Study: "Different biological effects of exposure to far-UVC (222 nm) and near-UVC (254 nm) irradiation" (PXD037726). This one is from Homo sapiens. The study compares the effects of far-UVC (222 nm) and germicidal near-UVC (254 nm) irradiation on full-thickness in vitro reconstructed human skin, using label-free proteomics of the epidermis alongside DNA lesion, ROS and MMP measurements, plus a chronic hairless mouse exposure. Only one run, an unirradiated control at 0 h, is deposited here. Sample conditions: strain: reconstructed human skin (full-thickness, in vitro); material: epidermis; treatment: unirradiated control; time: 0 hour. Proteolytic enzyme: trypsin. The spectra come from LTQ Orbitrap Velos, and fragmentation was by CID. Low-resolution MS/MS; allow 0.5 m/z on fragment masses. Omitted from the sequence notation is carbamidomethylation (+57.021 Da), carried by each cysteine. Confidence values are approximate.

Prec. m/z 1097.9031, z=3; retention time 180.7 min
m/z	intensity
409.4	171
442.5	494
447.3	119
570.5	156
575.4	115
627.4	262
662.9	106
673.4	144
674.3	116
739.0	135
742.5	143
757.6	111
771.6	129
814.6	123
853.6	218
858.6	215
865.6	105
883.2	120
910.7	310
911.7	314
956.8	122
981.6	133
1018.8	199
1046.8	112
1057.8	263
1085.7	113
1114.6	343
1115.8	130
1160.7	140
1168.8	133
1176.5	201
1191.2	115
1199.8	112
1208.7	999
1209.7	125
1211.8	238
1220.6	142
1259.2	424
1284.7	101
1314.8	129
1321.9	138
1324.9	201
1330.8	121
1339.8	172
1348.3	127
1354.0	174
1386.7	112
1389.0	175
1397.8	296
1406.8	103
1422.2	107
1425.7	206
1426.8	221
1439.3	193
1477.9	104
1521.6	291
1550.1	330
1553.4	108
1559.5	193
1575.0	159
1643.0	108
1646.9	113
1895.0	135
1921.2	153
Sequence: STLITDGSTPIN[Deamidated]LFNTAFGLLGM[Oxidation]GPEGQPLGR
Posterior probability: 45%
Next best: STLITDGSTPINLFN[Deamidated]TAFGLLGM[Oxidation]GPEGQPLGR - 35%
The fragments leave the site open.
Precursor neutral mass: 3290.687 Da
Annotation, assuming the first: 442.5 y4 | 570.5 y5 | 627.4 y6 | 757.6 b8-H2O | 853.6 y8 | 858.6 b9-H2O | 865.6 b17-H2O 2+ | 910.7 y9 | 1057.8 y10 | 1114.6 y11 | 1199.8 y23-H2O 2+ | 1208.7 y23 2+ | 1220.6 b24 2+ | 1259.2 y24 2+ | 1314.8 b13 | 1389.0 y27 2+ | 1397.8 y14 | 1425.7 b28 2+ | 1439.3 y28 2+ | 1559.5 b31 2+ | 1895.0 b18